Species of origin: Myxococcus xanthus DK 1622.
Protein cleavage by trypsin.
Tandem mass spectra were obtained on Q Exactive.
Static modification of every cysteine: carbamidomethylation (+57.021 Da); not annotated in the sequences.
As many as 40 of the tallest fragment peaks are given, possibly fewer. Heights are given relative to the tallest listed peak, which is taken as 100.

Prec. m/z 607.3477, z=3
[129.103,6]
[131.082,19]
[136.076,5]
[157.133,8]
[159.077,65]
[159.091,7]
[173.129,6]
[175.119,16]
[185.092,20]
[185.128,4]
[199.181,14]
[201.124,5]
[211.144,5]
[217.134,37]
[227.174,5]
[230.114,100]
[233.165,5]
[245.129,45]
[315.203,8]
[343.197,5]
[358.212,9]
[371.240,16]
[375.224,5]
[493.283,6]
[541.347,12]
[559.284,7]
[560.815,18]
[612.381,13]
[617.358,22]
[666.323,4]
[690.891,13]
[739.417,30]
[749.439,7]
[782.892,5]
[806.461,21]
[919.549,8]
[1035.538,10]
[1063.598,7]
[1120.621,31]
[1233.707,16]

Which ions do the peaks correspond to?
y1 +R 175.119; y3 +PV 371.240; y5 +GL 541.347; y6 +A 612.381; y7 +H 749.439; y7++ 375.224; y8 +G 806.461; y9 +L 919.549; y11 +GS 1063.598; y12 +G 1120.621; y12++ 560.815; y13 +L 1233.707; y13++ 617.358; y14++ +F 690.891; y15++ +P 739.417; b2 +SA 159.077; b3 +A 230.114; b4 +L 343.197; a2 131.082; a4 315.203; int AL-CO 157.133; int SL-CO 173.129; int AL 185.128; int SL 201.124; int LP 211.144; int PF-CO 217.134; int PF 245.129; int LPF 358.212; int PFLGGS 559.284

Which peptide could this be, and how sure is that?
SAALPFLGGSLGHAGLPVR
Reliability: 0.99
Other possibilities: none

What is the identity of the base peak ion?
m/z 230.114 is labelled b3, which refers to the first 3 residues (SAA), charge 1+.

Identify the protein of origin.
Uncharacterized protein (MXAN_7350, Q1CVW5), residues 411 to 429.

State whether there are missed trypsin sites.
None were missed.